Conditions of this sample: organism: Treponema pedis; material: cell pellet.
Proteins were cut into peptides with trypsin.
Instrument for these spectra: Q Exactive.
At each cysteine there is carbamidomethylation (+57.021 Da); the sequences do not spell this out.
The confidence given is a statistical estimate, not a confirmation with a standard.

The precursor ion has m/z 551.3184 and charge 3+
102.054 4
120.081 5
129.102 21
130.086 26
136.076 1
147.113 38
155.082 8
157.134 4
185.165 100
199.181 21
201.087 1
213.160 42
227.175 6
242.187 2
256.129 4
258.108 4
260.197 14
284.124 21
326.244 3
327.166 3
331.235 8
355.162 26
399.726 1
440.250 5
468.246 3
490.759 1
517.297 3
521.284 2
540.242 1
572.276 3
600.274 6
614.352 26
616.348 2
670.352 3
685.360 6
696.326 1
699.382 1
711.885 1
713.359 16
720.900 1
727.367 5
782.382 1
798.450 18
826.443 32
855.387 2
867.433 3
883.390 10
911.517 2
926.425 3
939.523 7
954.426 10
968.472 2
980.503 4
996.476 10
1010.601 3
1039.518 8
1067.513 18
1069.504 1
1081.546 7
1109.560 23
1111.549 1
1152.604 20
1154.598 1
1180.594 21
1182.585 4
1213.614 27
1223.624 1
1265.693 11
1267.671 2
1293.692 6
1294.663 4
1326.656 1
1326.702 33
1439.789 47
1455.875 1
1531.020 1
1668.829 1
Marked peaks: 147.11 [y1 +K] | 260.20 [y2 +I] | 331.24 [y3 +A] | 517.30 [y5 +GE] | 614.35 [y6 +P] | 521.28 [y10^2] | 1213.61 [y12 +GD] | 1326.70 [y13 +I] | 1439.79 [y14 +I] | 213.16 [b2 +VI] | 326.24 [b3 +I] | 939.52 [b9] | 129.10 [y1-H2O] | 130.09 [y1-NH3] | 242.19 [y2-H2O] | 711.89 [y14-NH3^2] | 185.17 [a2] | 155.08 [int PG] | 199.18 [int II-CO] | 201.09 [int EA] | 227.18 [int II] | 258.11 [int GEA] | 284.12 [int PGE] | 355.16 [int PGEA] | 468.25 [int PGEAI] | 102.05 [immonium E]
First choice: VIIIGDRDGVPGEAIK (prob. 99%)
Monoisotopic mass: 1650.9305 Da | Precursor error: +1.8 ppm | Share of listed intensity explained: 62% | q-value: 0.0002 | From protein: Glycine/sarcosine/betaine reductase complex protein A (grdA, S6A8F2) | Residues: 8-23 | Observed mass: 1650.933 Da